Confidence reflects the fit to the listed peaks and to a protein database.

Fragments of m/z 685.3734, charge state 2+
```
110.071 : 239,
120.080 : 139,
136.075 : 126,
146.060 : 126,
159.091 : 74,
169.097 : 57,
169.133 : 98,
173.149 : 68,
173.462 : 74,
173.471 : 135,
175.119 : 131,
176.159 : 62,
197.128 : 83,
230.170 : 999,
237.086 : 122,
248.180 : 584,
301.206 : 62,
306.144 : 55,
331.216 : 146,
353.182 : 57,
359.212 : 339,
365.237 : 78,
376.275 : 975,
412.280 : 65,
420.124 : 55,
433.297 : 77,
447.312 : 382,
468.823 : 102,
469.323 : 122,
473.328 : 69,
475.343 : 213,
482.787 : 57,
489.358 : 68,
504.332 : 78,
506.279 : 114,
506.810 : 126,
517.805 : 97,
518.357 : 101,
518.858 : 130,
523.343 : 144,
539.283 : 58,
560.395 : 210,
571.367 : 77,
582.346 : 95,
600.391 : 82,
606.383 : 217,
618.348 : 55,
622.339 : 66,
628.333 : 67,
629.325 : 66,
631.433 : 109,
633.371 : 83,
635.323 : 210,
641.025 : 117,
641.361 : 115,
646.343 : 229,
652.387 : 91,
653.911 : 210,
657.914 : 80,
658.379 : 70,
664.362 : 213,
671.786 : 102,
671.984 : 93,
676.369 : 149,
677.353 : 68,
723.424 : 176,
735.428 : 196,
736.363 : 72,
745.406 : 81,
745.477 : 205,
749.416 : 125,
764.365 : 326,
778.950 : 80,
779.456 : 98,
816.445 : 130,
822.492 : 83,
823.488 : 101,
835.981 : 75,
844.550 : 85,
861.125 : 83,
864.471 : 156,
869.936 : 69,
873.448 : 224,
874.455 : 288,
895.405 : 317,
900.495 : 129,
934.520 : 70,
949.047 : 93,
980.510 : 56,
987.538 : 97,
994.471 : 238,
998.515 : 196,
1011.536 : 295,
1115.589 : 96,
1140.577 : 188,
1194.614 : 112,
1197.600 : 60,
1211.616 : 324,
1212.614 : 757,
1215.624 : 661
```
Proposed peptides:
- [+229.1629]-EFEEMVK[+229.1629] | very high, 99%
Elemental formula: C56[13C]8H102N10[15N]2O18S; Monoisotopic mass: 1368.7365 Da; Precursor mass error: -3.1 ppm; Intensity explained: 31%; Bond coverage: 6 of 6; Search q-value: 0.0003; Protein match: Enoyl reductase (ER) domain-containing protein (CTHT_0039050, G0S3V8); Location: 308-314; Taxon: Chaetomium thermophilum; Precursor neutral mass: 1368.732 Da
Fragment assignments: 120.080 (immonium F); 230.170 (cleaved tag); 331.216 (a1); 359.212 (b1); 376.275 (y1); 475.343 (y2); 506.279 (b2); 606.383 (y3); 635.323 (b3); 676.369 (precursor-H2O²⁺); 735.428 (y4); 764.365 (b4); 864.471 (y5); 895.405 (b5); 994.471 (b6); 1011.536 (y6)

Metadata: Material from Thermochaetoides thermophila was analysed. Sample conditions: strain: CGMCC 3.17990; material: mycelium; medium: CCM medium; time: 3 days growth; temperature: 30, 50 and 55 °C mixed in one TMT set; fraction: 6. Cleaved with trypsin. Spectra were acquired by HCD fragmentation; the instrument was Q Exactive Plus.